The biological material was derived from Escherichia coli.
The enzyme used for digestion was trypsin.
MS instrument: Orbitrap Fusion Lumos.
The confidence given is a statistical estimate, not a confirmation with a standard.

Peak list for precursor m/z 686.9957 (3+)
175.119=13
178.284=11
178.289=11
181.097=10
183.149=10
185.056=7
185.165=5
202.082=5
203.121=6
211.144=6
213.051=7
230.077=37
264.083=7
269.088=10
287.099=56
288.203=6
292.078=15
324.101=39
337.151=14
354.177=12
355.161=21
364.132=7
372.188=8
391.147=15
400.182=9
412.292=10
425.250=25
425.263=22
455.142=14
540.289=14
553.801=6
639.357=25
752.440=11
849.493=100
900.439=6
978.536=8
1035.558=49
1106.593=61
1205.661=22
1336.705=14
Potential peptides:
1) DNGIYC(cam)MVAGEPIVDHIR [99%]
Formula: C88H139N25O28S2
Theoretical neutral mass: 2057.9663 Da
Bond coverage: 15 of 17
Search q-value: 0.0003
Measured neutral mass: 2057.965 Da
Residues whose order the peaks leave open: D1-N2, Y5-C6
Fragment ions: y1 175.12; y2 288.20; y3 425.26; y4 540.29; y5 639.36; y6 752.44; y7 849.49; y7²⁺ 425.25; y8 978.54; y9 1035.56; y10 1106.59; y10²⁺ 553.80; y11 1205.66; y12 1336.71; b2 230.08; b3 287.10; b4 400.18; b2-NH3 213.05; b3-H2O 269.09; a2 202.08; a4 372.19; internal-PI-CO 183.15; internal-PI 211.14; internal-C(cam)M-CO 264.08; internal-C(cam)M 292.08; internal-YC(cam) 324.10; internal-AGEP 355.16; internal-C(cam)MV 391.15; internal-YC(cam)M 455.14